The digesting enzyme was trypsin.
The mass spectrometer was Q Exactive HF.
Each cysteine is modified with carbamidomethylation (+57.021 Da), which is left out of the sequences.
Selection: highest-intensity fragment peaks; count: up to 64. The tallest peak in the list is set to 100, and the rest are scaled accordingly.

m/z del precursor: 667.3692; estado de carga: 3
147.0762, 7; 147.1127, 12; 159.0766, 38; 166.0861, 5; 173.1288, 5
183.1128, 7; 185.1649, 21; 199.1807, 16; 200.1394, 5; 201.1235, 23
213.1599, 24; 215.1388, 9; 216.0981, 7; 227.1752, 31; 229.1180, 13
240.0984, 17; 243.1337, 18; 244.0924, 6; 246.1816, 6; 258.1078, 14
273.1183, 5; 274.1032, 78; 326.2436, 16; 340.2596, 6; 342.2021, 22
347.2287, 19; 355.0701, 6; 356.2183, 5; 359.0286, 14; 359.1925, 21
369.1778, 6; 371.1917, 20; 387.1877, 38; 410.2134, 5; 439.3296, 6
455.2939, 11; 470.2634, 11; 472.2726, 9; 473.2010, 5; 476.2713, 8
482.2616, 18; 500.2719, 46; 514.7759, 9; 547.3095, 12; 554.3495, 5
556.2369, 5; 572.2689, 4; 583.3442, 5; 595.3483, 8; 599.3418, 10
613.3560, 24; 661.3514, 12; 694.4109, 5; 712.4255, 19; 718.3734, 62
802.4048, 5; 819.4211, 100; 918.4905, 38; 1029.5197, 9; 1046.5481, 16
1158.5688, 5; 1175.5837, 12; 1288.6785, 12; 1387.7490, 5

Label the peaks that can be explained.
147.1127 -> y1+ +K, 246.1816 -> y2+ +V, 347.2287 -> y3+ +T, 476.2713 -> y4+ +E, 547.3095 -> y5+ +A, 661.3514 -> y6+ +N, 718.3734 -> y7+ +G, 819.4211 -> y8+ +T, 410.2134 -> y8++, 918.4905 -> y9+ +V, 1046.5481 -> y10+ +Q, 1175.5837 -> y11+ +E, 1288.6785 -> y12+ +L, 1387.7490 -> y13+ +V, 159.0766 -> b2+ +SA, 274.1032 -> b3+ +D, 387.1877 -> b4+ +I, 500.2719 -> b5+ +L, 613.3560 -> b6+ +I, 712.4255 -> b7+ +V, 1029.5197 -> y10-NH3+, 514.7759 -> y10-H2O++, 1158.5688 -> y11-NH3+, 369.1778 -> b4-H2O+, 482.2616 -> b5-H2O+, 595.3483 -> b6-H2O+, 694.4109 -> b7-H2O+, 359.1925 -> a4+, 173.1288 -> int(VT-CO), 183.1128 -> int(VT-H2O), 185.1649 -> int(IV-CO), 199.1807 -> int(IL-CO), 201.1235 -> int(VT), 213.1599 -> int(IV), 215.1388 -> int(LE-CO), 227.1752 -> int(IL), 229.1180 -> int(DI), 240.0984 -> int(EQ-H2O), 243.1337 -> int(LE), 258.1078 -> int(EQ), 273.1183 -> int(TGN), 326.2436 -> int(LIV), 340.2596 -> int(ILI), 342.2021 -> int(DIL), 371.1917 -> int(LEQ), 439.3296 -> int(ILIV), 470.2634 -> int(VLEQ)

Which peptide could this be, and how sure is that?
SADILIVLEQVTGNAETVK
ID confidence: 99%
Other candidates: none

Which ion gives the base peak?
The m/z 819.4211 peak is y8+, meaning the last 8 residues (TGNAETVK), charge 1+.

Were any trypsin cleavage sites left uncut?
Missed cleavages: none.

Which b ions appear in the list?
b2, b3, b4, b5, b6 and b7.

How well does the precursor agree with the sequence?
The error is +1.0 ppm relative to the theoretical m/z of 667.3685.